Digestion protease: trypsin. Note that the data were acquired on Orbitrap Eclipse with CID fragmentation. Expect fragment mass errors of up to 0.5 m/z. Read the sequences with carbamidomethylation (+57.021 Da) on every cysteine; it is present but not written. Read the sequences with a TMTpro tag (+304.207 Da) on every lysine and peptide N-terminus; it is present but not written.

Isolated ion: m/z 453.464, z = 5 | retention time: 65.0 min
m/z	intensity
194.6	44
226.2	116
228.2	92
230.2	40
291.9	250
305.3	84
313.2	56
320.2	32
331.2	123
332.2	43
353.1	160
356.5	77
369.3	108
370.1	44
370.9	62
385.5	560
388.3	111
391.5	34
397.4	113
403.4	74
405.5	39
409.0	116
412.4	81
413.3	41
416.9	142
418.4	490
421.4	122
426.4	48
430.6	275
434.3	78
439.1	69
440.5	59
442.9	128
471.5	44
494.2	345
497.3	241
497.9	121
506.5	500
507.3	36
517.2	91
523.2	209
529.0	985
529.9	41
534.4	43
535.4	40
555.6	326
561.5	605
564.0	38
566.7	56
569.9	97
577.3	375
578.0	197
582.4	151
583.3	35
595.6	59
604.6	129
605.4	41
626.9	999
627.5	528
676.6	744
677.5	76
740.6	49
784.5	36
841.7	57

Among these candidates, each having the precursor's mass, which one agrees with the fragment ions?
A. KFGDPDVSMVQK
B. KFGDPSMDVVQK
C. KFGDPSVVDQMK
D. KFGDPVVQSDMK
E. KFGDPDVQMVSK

Option D. Number of matched b and y ions: 10 for A, 8 for B, 12 for C, 16 for D and 9 for E.

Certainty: firm
Peak assignments: y1²⁺ at 226.2; y2 at 582.4; y2²⁺ at 291.9; y4 at 784.5; y6²⁺ at 506.5; y7²⁺ at 555.6; y8²⁺ at 604.6; b1²⁺ at 369.3; b2²⁺ at 442.9; b4²⁺ at 529.0; b5²⁺ at 577.3; b6²⁺ at 626.9; b7²⁺ at 676.6; b8²⁺ at 740.6; b10²⁺ at 841.7; y6-H2O²⁺ at 497.3; y2 13C at 583.3